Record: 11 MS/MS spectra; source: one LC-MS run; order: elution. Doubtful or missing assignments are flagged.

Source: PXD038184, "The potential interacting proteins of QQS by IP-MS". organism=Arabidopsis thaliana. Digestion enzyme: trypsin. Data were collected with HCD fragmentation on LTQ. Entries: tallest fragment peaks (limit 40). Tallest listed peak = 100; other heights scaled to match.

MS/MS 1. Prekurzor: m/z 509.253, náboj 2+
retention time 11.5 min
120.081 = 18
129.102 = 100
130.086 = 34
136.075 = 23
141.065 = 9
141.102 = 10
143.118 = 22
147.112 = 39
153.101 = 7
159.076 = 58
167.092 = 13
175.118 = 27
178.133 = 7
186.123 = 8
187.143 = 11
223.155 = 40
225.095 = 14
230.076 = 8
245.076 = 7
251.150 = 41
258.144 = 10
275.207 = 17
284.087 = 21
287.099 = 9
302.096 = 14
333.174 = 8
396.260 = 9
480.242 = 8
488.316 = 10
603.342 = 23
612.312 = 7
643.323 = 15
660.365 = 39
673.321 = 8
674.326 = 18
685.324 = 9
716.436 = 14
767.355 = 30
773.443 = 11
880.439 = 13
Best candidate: HLTGEFE(cam)K [90%]
Matched intensity: 43%
Backbone bonds with an ion: 5 of 7
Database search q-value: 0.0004
Identified fragments: 120.08: imm F, 129.10: y_1-H2O, 130.09: y_1-NH3, 147.11: y_1, 223.16: a_2, 251.15: b_2, 333.17: y_2, 480.24: y_3, 685.32: b_6, 767.36: y_6, 880.44: y_7

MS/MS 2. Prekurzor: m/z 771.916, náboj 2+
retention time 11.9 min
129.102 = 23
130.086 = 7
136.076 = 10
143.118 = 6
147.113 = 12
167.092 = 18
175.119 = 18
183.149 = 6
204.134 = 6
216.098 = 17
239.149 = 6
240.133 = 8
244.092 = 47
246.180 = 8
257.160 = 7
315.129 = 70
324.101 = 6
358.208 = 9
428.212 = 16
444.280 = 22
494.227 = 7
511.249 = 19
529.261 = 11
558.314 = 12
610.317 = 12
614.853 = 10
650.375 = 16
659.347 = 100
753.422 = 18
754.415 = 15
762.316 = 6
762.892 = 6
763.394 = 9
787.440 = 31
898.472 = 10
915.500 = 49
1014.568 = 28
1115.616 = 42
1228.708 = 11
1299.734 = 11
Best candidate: (cam)-GEALTVQKPGTQTR [50%] / GE(cam)ALTVQKPGTQTR [20%]
The peaks do not settle the modification site.
Identified fragments, assuming the first: 175.12: y_1, 216.10: a_2, 244.09: b_2, 257.16: int. QK, 315.13: b_3, 428.21: b_4, 511.25: b_5-H2O, 529.26: b_5, 558.31: y_10(2+), 610.32: b_6-H2O, 614.85: y_11(2+), 650.38: y_12(2+), 659.35: y_6, 763.39: precursor-NH3(2+), 787.44: y_7, 898.47: y_8-NH3, 915.50: y_8, 1014.57: y_9, 1115.62: y_10, 1228.71: y_11, 1299.73: y_12

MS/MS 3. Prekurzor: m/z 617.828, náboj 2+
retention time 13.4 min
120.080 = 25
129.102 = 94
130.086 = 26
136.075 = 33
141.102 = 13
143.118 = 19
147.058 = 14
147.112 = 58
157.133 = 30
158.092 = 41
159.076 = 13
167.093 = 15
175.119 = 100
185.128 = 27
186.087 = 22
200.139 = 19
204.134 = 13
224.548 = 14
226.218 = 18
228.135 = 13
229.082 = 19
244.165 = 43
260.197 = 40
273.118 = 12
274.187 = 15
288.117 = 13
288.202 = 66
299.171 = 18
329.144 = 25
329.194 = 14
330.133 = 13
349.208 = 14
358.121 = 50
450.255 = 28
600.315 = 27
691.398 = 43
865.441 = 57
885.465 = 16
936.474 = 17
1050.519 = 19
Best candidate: LANAC(pam)GAITTTK [75%] / IANAC(pam)GAITTTK [10%]
The sequence fits with Ile and with Leu.
Identified fragments, assuming the first: 129.10: y_1-H2O, 130.09: y_1-NH3, 147.11: y_1, 157.13: a_2, 185.13: b_2, 299.17: b_3, 349.21: y_3, 450.26: y_4, 691.40: y_7, 865.44: y_8, 936.47: y_9, 1050.52: y_10

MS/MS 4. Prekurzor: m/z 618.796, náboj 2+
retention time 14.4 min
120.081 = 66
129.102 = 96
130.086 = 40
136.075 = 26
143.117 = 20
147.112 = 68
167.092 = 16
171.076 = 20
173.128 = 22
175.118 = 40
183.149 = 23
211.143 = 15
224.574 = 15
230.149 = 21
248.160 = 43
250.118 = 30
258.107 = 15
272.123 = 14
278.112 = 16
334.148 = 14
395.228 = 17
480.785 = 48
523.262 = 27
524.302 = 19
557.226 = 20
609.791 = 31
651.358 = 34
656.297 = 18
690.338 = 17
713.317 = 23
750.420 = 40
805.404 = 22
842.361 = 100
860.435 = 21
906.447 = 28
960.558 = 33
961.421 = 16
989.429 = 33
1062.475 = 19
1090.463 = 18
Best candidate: (fo)-NREEVGEFTK [60%]
Identified fragments: 120.08: imm F, 129.10: y_1-H2O, 130.09: y_1-NH3, 147.11: y_1, 230.15: y_2-H2O, 248.16: y_2, 395.23: y_3, 557.23: b_4, 609.79: precursor-H2O(2+), 656.30: b_5, 713.32: b_6, 842.36: b_7, 989.43: b_8

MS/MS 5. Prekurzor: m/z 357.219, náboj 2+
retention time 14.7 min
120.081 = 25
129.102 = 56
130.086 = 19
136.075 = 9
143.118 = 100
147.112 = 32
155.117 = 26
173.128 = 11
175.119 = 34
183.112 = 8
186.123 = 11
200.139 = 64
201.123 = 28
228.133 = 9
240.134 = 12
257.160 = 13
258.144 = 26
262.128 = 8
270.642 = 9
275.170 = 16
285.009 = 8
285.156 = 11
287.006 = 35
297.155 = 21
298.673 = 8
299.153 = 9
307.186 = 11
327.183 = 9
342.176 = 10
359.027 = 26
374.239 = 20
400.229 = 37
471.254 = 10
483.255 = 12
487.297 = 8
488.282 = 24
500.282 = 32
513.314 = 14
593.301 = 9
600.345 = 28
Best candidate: unassigned

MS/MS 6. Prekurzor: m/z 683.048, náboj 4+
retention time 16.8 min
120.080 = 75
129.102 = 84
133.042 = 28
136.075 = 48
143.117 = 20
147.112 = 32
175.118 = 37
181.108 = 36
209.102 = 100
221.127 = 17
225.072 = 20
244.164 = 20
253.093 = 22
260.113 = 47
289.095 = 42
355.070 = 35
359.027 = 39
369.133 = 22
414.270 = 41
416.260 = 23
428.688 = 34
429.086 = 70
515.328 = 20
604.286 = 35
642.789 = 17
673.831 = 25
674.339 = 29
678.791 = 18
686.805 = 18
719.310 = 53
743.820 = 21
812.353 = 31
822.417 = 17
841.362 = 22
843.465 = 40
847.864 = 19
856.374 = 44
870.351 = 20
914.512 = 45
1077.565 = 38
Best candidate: HAC(cam)PSSFTFAHDSPSLMHDC(pam)ASPR [35%]
Identified fragments: 120.08: imm F, 133.04: imm C(cam), 175.12: y_1, 181.11: a_2, 209.10: b_2, 253.09: int. HD, 369.13: b_3, 428.69: y_7(2+), 604.29: y_5, 642.79: y_11(2+), 678.79: precursor-NH3(4+), 719.31: y_6, 743.82: y_13(2+), 812.35: y_14(2+), 847.86: y_15(2+), 856.37: y_7, 870.35: b_8-H2O

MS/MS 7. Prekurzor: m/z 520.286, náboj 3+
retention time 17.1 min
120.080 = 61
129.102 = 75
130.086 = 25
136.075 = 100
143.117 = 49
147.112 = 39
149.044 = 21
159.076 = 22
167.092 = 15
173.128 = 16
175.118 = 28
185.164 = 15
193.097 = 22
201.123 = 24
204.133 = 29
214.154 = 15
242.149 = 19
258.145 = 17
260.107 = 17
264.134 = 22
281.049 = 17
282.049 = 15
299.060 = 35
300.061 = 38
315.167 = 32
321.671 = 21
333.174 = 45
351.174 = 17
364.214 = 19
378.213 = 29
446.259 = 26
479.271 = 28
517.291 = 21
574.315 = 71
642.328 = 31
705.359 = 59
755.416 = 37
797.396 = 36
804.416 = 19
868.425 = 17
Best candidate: KNHVYLVMGAIE(cam)K [75%]
Identified fragments: 129.10: y_1-H2O, 130.09: y_1-NH3, 136.08: imm Y, 147.11: y_1, 167.09: y_2(2+), 242.15: int. GAI, 260.11: int. MGA, 315.17: y_2-H2O, 321.67: b_5(2+), 333.17: y_2, 351.17: int. NHV, 378.21: b_6(2+), 446.26: y_3, 479.27: b_4, 517.29: y_4, 574.32: y_5, 642.33: b_5, 705.36: y_6, 755.42: b_6, 804.42: y_7

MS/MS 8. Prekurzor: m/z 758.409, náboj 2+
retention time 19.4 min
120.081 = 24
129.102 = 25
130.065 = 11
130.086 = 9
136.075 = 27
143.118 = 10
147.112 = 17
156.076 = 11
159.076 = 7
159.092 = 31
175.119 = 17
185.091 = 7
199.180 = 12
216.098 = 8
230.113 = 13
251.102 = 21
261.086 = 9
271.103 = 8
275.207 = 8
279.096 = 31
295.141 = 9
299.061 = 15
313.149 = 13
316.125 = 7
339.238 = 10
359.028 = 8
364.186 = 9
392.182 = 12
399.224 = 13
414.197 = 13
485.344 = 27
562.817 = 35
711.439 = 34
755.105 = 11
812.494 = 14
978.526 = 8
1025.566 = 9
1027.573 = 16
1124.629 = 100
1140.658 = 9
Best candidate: (fo)-SYLPSQTPEPLKK [75%] / S(fo)YLPSQTPEPLKK [10%]
The peaks do not settle the modification site.
Identified fragments, assuming the first: 129.10: y_1-H2O, 130.09: y_1-NH3, 136.08: imm Y, 147.11: y_1, 185.09: int. PS, 216.10: int. SQ, 230.11: int. QT, 251.10: a_2, 261.09: b_2-H2O, 275.21: y_2, 279.10: b_2, 295.14: int. PSQ-H2O, 313.15: int. PSQ, 339.24: int. PLK, 364.19: a_3, 392.18: b_3, 414.20: int. PSQT, 485.34: y_4, 562.82: y_10(2+), 711.44: y_6, 1027.57: y_9, 1124.63: y_10

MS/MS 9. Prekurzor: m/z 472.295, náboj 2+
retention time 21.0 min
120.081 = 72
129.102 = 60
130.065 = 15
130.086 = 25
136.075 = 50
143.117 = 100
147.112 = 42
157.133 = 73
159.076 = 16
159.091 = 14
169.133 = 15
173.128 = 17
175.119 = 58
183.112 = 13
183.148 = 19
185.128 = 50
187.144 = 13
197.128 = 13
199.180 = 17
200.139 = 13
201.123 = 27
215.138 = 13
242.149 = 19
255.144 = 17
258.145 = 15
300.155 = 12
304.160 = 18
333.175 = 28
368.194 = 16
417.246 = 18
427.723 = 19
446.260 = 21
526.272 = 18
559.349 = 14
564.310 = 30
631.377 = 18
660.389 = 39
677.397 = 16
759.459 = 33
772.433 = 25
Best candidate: ALVTLIE(cam)K [90%]
Matched intensity: 34%
Backbone bonds with an ion: 5 of 7
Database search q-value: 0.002
Identified fragments: 129.10: y_1-H2O, 130.09: y_1-NH3, 147.11: y_1, 157.13: a_2, 185.13: b_2, 333.18: y_2, 446.26: y_3, 660.39: y_5, 759.46: y_6

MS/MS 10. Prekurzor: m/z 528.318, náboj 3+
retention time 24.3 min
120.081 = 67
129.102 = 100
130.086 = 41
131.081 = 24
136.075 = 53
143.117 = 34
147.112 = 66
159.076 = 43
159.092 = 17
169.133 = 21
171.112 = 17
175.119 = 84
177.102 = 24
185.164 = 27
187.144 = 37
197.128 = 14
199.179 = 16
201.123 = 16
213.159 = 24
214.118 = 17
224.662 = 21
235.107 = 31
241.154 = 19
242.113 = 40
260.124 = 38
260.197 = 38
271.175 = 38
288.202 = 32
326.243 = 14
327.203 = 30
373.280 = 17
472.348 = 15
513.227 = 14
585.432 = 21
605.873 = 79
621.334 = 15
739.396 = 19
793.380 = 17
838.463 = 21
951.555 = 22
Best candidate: TGTIPDKD(cam)ILVLIK [35%] / TGTIPD(cam)KDILVLIK [35%]
The peaks do not settle the modification site.
Identified fragments, assuming the first: 129.10: y_1-H2O, 130.09: y_1-NH3, 131.08: a_2, 147.11: y_1, 159.08: b_2, 187.14: y_3(2+), 242.11: b_3-H2O, 260.12: b_3, 260.20: y_2, 326.24: int. ILV, 373.28: y_3, 472.35: y_4, 513.23: int. PDKD(cam), 585.43: y_5, 605.87: y_10(2+), 739.40: int. PDKD(cam)IL

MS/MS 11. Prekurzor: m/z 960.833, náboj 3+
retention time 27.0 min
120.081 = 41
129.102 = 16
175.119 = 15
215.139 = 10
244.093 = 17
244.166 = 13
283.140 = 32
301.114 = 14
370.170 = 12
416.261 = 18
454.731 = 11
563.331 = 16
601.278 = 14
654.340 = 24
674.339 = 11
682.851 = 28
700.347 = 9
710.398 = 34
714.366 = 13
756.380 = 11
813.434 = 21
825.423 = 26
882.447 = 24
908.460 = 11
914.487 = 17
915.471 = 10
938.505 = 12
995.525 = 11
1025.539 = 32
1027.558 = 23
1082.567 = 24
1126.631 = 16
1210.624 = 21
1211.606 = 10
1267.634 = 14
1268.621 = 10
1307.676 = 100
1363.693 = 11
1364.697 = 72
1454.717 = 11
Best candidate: IKDEDIVTLVDQFPGQSID(cam)FFGALR [45%] / IKDEDIVTLVD(cam)QFPGQSIDFFGALR [25%]
The peaks do not settle the modification site.
Identified fragments, assuming the first: 120.08: imm F, 175.12: y_1, 215.14: int. TL, 244.09: int. DQ, 283.14: int. PGQ, 370.17: int. PGQS, 416.26: y_4, 563.33: y_5, 601.28: b_5, 674.34: y_12-NH3(2+), 682.85: y_12(2+), 710.40: y_6, 714.37: b_6, 756.38: y_13(2+), 813.43: b_7, 882.45: y_7, 914.49: b_8, 995.53: y_8, 1027.56: b_9, 1082.57: y_9, 1126.63: b_10, 1210.62: y_10, 1267.63: y_11, 1364.70: y_12